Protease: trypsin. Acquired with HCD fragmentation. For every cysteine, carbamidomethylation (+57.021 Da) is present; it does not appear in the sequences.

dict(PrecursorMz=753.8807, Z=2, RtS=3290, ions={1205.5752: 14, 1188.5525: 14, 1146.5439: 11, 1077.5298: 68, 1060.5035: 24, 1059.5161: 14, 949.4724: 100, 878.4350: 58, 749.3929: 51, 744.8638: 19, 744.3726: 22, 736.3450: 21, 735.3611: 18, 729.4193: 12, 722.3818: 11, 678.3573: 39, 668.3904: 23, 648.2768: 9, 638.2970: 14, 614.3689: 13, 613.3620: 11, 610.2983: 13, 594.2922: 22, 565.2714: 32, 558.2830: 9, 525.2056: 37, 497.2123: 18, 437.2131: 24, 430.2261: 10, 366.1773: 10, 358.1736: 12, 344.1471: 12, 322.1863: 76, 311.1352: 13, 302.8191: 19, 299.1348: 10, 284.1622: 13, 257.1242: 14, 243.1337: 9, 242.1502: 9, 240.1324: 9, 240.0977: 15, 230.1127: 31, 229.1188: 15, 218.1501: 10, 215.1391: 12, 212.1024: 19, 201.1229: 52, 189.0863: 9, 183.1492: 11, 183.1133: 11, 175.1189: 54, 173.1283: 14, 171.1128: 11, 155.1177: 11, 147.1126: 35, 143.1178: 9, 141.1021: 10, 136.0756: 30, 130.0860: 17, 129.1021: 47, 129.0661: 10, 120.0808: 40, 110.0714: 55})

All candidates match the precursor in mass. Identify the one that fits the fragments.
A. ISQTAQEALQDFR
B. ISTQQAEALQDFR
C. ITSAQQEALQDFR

Best fit: B
Count the b and y ions that match: 10 for A, 12 for B and 9 for C.

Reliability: 99%
Labelled peaks: 120.0808 -> F immonium; 173.1283 -> a2+; 175.1189 -> y1+; 183.1133 -> b2-H2O+; 189.0863 -> int ST; 201.1229 -> b2+; 212.1024 -> int TQ-H2O; 230.1127 -> int TQ; 242.1502 -> int LQ; 257.1242 -> int QQ; 284.1622 -> b3-H2O+; 322.1863 -> y2+; 358.1736 -> int TQQ; 430.2261 -> b4+; 437.2131 -> y3+; 558.2830 -> b5+; 565.2714 -> y4+; 594.2922 -> y10-H2O++; 678.3573 -> y5+; 749.3929 -> y6+; 878.4350 -> y7+; 949.4724 -> y8+; 1059.5161 -> y9-H2O+; 1060.5035 -> y9-NH3+; 1077.5298 -> y9+; 1188.5525 -> y10-NH3+